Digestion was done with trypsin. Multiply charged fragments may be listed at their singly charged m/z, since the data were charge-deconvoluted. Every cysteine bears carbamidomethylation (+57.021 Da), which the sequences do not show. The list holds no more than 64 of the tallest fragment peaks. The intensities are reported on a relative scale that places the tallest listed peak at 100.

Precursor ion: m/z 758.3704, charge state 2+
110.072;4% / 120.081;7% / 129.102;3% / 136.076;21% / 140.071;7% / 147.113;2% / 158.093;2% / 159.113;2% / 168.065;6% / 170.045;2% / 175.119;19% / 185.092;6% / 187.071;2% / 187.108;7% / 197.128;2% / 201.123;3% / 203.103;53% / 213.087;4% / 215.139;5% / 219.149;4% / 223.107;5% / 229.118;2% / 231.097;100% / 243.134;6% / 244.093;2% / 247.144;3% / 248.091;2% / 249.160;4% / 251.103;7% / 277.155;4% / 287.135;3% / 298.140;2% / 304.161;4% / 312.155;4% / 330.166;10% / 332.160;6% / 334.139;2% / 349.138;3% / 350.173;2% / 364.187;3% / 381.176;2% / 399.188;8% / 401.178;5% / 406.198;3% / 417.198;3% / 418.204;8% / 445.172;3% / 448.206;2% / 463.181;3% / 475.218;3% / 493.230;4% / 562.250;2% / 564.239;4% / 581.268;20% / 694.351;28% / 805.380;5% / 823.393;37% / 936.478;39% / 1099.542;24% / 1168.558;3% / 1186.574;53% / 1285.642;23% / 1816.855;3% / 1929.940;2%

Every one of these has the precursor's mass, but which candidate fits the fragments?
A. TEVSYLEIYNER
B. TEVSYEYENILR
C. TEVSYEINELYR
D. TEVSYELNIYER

Answer: A

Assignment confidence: 99%
Interpreted peaks:
* 231.097 = b2
* 203.103 = a2
* 1186.574 = y9
* 936.478 = y7
* 823.393 = y6
* 694.351 = y5
* 1099.542 = y8
* 1285.642 = y10
* 136.076 = Imm-Y
* 581.268 = y4
* 175.119 = y1
* 330.166 = b3
* 399.188 = b4-H2O
* 418.204 = y3
* 251.103 = int(SY)
* 187.108 = int(VS)
* 243.134 = int(LE)
* 332.160 = int(VSY-H2O)
* 223.107 = int(SY-CO)
* 401.178 = y3-NH3
* 805.380 = y6-H2O
* 215.139 = int(LE-CO)
* 564.239 = y4-NH3
* 213.087 = b2-H2O
* 493.230 = int(SYLE)
* 277.155 = int(YL)
* 249.160 = int(YL-CO)
* 304.161 = y2
* 312.155 = b3-H2O
* 201.123 = int(EV-CO)
* 364.187 = int(SYL)
* 1168.558 = y9-H2O
* 406.198 = int(YLE)
* 417.198 = b4
* 287.135 = y2-NH3
* 158.093 = y1-NH3
* 159.113 = int(VS-CO)
* 244.093 = int(NE)
* 562.250 = b5-H2O
* 350.173 = int(VSY)
* 229.118 = int(EV)